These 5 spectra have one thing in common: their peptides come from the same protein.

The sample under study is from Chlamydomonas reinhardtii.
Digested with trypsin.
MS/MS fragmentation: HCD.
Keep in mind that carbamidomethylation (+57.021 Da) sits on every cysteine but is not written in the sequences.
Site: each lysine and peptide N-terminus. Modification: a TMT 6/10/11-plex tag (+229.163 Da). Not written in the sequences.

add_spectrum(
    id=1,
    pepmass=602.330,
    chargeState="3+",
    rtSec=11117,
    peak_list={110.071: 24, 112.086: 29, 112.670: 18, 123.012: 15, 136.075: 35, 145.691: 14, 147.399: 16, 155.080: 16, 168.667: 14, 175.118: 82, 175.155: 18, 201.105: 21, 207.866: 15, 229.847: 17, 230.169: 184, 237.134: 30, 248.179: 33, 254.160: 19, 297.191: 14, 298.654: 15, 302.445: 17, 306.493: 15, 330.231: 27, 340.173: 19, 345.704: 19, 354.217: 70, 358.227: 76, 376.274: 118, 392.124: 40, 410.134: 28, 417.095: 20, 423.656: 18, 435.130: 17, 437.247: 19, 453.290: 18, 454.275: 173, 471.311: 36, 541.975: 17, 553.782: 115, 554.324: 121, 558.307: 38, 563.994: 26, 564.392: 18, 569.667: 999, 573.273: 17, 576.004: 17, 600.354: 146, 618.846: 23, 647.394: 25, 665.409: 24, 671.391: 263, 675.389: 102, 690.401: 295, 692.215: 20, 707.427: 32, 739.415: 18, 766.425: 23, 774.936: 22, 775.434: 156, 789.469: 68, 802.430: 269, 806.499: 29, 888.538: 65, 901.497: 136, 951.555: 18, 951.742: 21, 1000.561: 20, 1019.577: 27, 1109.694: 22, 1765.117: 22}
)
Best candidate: QLEAMVVPRPIS[+79.9663]R (prob. 0.99)
Peak assignments:
* 112.09 = immonium R-NH3
* 175.12 = y1
* 230.17 = intact tag
* 254.16 = PR internal
* 330.23 = a1
* 354.22 = y6-H3PO4++
* 358.23 = b1
* 453.29 = y8-H3PO4++
* 454.28 = y4-H3PO4
* 471.31 = b2
* 554.32 = y10-H3PO4++
* 569.67 = parent-H3PO4+++
* 600.35 = b3
* 618.85 = b9-NH3++
* 671.39 = b4
* 675.39 = y12-H3PO4++
* 707.43 = y6-H3PO4
* 802.43 = b5
* 806.50 = y7-H3PO4
* 901.50 = b6
* 1000.56 = b7

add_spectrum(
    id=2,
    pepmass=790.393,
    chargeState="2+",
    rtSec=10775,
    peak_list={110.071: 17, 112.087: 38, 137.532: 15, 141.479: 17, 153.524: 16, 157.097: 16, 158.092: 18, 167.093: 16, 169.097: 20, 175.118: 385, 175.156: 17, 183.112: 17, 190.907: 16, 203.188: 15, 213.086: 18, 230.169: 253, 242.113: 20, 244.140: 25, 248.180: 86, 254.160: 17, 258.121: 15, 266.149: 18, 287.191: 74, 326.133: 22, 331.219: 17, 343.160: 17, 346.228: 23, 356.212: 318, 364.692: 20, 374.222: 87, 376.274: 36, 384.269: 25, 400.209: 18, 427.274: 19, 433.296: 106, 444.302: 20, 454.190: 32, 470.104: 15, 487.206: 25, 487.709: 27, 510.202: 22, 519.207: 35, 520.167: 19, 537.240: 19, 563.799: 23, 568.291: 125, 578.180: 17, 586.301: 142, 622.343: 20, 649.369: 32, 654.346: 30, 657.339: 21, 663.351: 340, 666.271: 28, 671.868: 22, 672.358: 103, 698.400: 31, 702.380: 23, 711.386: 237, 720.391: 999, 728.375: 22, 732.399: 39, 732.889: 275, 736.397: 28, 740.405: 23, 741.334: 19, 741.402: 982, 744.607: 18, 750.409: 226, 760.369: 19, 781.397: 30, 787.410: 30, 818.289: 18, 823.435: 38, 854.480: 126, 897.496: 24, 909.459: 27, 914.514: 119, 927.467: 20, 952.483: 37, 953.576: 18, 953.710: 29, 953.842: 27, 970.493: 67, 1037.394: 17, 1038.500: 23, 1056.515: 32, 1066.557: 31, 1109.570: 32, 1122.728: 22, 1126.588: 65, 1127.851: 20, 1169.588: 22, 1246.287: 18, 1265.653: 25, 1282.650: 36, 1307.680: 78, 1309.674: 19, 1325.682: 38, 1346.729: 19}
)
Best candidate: GS[+79.9663]PDAAAQELRR (prob. 0.99)
Peak assignments:
* 112.09 = immonium R-NH3
* 158.09 = y1-NH3
* 175.12 = y1
* 230.17 = intact tag
* 287.19 = b1
* 331.22 = y2
* 356.21 = b2-H3PO4
* 427.27 = y3-NH3
* 444.30 = y3
* 454.19 = b2
* 563.80 = y10++
* 568.29 = b4-H3PO4
* 654.35 = b11-H3PO4++
* 666.27 = b4
* 741.40 = parent-H3PO4++
* 909.46 = b8-H3PO4
* 914.51 = y8
* 1038.50 = b9-H3PO4
* 1109.57 = y10-NH3
* 1126.59 = y10
* 1307.68 = b11-H3PO4

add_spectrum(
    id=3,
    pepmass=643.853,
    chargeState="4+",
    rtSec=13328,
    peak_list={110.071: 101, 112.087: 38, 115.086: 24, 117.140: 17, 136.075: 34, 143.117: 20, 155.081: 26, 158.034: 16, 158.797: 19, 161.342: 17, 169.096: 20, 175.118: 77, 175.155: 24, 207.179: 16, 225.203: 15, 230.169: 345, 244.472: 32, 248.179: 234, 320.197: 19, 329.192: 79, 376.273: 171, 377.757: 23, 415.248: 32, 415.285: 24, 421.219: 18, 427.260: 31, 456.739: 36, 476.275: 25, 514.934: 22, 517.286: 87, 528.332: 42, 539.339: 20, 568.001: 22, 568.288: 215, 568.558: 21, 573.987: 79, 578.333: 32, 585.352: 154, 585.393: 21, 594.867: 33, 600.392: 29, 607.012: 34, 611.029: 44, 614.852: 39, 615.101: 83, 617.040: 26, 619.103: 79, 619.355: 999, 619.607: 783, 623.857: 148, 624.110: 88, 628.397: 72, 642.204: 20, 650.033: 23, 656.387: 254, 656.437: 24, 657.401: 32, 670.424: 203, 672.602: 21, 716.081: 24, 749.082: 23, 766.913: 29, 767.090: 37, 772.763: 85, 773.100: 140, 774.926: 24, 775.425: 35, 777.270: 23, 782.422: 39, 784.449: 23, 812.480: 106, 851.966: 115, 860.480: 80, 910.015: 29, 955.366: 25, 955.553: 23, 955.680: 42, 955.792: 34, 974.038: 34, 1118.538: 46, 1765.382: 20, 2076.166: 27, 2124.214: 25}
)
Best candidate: GAGLGAVGLGKPGS[+79.9663]ANGGAGRPGR (prob. 0.99)
Peak assignments:
* 112.09 = immonium R-NH3
* 175.12 = y1
* 230.17 = intact tag
* 329.19 = y3
* 415.25 = b3
* 421.22 = y9++
* 456.74 = y10++
* 528.33 = b4
* 568.29 = y13-H3PO4++
* 585.35 = b5
* 585.39 = GLGK internal
* 619.36 = parent-H3PO4++++
* 619.61 = parent-H3PO4++++ M+1
* 628.40 = a6
* 656.39 = b6
* 670.42 = b11++
* 775.43 = y15-H3PO4++
* 812.48 = b8
* 860.48 = y17-H3PO4++
* 910.02 = y18-H3PO4++
* 974.04 = y20-H3PO4++

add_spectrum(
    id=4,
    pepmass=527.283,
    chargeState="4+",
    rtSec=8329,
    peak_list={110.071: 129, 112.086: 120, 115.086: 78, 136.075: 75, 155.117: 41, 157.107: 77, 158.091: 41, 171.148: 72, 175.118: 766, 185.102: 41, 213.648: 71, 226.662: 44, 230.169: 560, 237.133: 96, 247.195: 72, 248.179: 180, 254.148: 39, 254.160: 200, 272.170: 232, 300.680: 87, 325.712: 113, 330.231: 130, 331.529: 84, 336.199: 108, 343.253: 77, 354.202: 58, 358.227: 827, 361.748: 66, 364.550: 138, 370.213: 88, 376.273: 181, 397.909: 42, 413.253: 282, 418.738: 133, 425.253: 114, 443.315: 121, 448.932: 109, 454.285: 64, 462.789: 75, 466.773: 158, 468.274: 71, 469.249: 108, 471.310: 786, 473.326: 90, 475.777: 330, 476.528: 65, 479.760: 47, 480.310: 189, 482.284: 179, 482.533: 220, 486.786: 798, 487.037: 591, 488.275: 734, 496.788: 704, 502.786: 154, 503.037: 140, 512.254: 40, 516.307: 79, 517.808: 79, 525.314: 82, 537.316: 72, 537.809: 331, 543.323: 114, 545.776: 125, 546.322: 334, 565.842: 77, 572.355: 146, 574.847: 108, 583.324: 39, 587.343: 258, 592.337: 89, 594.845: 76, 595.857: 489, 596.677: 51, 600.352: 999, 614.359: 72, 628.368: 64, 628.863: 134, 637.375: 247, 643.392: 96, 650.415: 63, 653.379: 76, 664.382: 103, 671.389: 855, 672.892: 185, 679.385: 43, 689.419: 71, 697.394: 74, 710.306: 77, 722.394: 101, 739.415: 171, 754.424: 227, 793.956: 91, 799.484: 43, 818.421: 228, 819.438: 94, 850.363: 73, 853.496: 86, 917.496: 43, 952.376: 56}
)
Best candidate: QLEAM[+15.9949]VVPRPIS[+79.9663]RER (prob. 0.99)
Peak assignments:
* 112.09 = immonium R-NH3
* 157.11 = y1-H2O
* 158.09 = y1-NH3
* 175.12 = y1
* 230.17 = intact tag
* 330.23 = a1
* 358.23 = b1
* 370.21 = y6-H3PO4++
* 443.32 = a2
* 454.29 = b2-NH3
* 471.31 = b2
* 496.79 = y8-H3PO4++
* 502.79 = parent-H3PO4++++
* 503.04 = parent-H3PO4++++ M+1
* 545.78 = y8++
* 546.32 = y9-H3PO4++
* 572.36 = a3
* 583.32 = b3-NH3
* 595.86 = y10-H3PO4++
* 600.35 = b3
* 643.39 = a4
* 653.38 = b4-H2O
* 671.39 = b4
* 739.42 = y6-H3PO4
* 754.42 = b5-CH4SO
* 818.42 = b5
* 853.50 = b6-CH4SO
* 917.50 = b6

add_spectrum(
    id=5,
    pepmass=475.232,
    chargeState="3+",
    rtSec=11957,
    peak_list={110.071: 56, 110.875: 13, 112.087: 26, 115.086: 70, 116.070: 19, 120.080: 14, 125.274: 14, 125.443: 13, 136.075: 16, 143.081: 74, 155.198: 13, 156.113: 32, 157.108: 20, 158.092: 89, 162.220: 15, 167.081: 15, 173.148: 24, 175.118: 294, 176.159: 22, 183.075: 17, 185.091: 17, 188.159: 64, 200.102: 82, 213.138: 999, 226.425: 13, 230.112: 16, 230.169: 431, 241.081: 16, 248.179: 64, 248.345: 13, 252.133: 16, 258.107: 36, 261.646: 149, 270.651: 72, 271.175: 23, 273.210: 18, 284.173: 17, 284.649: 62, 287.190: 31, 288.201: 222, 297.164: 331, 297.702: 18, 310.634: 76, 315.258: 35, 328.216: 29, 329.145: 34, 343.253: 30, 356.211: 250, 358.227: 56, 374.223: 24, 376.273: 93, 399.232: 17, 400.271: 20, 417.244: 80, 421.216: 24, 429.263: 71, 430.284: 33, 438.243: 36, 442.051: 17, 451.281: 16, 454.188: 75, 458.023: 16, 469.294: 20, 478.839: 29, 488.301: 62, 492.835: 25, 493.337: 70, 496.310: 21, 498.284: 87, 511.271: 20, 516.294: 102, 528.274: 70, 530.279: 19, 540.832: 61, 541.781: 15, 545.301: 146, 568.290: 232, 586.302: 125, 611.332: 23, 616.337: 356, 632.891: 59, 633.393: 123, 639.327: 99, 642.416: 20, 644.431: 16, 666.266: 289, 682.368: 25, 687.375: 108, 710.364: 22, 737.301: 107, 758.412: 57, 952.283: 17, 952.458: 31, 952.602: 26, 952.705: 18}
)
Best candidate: GS[+79.9663]PDAAAQELR (prob. 0.99)
Peak assignments:
* 112.09 = immonium R-NH3
* 157.11 = y1-H2O
* 158.09 = y1-NH3
* 175.12 = y1
* 230.17 = intact tag
* 258.11 = DAA internal
* 271.18 = y2-NH3
* 287.19 = b1
* 288.20 = y2
* 329.15 = AQE internal
* 356.21 = b2-H3PO4
* 399.23 = y3-H2O
* 417.24 = y3
* 454.19 = b2
* 528.27 = y4-NH3
* 545.30 = y4
* 568.29 = b4-H3PO4
* 616.34 = y5
* 639.33 = b5-H3PO4
* 666.27 = b4
* 687.38 = y6
* 710.36 = b6-H3PO4
* 737.30 = b5
* 758.41 = y7

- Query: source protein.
  Uncharacterized protein (CHLRE_04g217914v5, A0A2K3DTF4).

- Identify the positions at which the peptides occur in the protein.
  GAGLGAVGLGKPGSANGGAGRPGR (1122-1145), GSPDAAAQELR (1146-1156), GSPDAAAQELRR (1146-1157), QLEAMVVPRPISR (1182-1194), QLEAMVVPRPISRER (1182-1196).

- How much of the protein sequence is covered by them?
  A total of 51 of 1316 residues (4%).